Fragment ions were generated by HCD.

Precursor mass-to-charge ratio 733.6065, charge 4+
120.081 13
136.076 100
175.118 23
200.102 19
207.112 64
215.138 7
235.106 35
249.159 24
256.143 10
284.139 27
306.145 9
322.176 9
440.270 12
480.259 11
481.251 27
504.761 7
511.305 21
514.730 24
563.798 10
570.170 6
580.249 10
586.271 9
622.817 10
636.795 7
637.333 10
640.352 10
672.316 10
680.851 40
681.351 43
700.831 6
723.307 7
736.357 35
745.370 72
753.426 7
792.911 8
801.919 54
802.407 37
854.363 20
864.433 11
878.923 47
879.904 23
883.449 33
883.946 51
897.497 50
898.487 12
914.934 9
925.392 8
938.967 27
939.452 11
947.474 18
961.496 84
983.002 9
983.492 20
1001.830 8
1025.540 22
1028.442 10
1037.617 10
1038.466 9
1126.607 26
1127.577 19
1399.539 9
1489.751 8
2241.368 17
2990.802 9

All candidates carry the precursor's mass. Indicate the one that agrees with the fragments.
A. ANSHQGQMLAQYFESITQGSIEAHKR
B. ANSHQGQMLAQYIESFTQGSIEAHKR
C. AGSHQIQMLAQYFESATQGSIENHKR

B. b and y ions with a match: 16 for A, 20 for B and 4 for C.

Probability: 99%
Fragment matches: 120.081 [immonium F], 136.076 [immonium Y], 175.118 [y1], 200.102 [AQ internal], 207.112 [SF-CO internal], 235.106 [SF internal], 440.270 [y3], 504.761 [y9-NH3(2+)], 511.305 [y4], 563.798 [y10(2+)], 637.333 [y11(2+)], 640.352 [y5], 680.851 [y12(2+)], 681.351 [y12(2+) isotope], 723.307 [b7], 736.357 [y13-H2O(2+)], 745.370 [y13(2+)], 753.426 [y6], 792.911 [y14-H2O(2+)], 801.919 [y14(2+)], 854.363 [b8], 883.449 [y15(2+)], 883.946 [y15(2+) isotope], 897.497 [y8], 938.967 [y16-NH3(2+)], 947.474 [y16(2+)], 983.002 [y17(2+)], 1025.540 [y9], 1038.466 [b10], 1126.607 [y10], 1489.751 [y13]